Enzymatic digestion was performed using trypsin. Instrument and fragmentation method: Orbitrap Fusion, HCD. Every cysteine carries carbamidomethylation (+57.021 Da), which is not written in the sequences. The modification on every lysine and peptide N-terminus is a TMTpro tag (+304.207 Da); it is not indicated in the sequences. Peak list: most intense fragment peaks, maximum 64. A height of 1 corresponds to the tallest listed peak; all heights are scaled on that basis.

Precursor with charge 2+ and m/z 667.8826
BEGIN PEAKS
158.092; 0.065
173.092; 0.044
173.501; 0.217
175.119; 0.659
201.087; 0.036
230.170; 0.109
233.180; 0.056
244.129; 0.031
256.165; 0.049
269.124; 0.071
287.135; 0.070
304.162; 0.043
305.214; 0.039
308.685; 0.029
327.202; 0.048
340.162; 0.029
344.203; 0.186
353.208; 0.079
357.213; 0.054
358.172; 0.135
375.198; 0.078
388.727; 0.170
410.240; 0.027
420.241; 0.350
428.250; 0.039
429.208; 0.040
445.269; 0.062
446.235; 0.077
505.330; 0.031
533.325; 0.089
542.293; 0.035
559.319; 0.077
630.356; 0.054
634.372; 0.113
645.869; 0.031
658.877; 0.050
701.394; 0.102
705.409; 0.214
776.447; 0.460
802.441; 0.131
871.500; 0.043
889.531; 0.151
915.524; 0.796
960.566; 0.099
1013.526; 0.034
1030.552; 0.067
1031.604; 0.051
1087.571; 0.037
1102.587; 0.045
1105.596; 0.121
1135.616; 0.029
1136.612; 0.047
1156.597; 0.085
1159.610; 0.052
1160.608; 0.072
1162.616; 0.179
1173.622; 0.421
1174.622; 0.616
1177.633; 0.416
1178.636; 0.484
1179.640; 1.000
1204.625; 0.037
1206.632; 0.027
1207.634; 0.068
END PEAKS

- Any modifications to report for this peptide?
  Negative.

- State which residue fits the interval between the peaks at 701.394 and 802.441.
  The peaks are 101.047 apart, matching threonine (T) with residue mass 101.048.

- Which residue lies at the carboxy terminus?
  R = arginine.

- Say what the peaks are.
  915.52: y9 | 175.12: y1 | 776.45: b5 | 420.24: b1 | 705.41: b4 | 889.53: b6 | 358.17: y3-NH3 | 802.44: y8 | 634.37: b3 | 701.39: y7 | 960.57: b7 | 533.33: b2 | 375.20: y3 | 559.32: y5 | 446.24: y4 | 287.14: y2-NH3 | 158.09: y1-NH3 | 630.36: y6 | 357.21: int ITAA | 1031.60: b8 | 658.88: p-H2O^2 | 256.17: int AAL | 327.20: int AALA | 173.09: int TA | 304.16: y2 | 429.21: y4-NH3 | 305.21: tag ion | 201.09: int AE | 542.29: y5-NH3 | 244.13: int TAA | 505.33: a2

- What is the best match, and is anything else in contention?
  DITAALAAER [confident]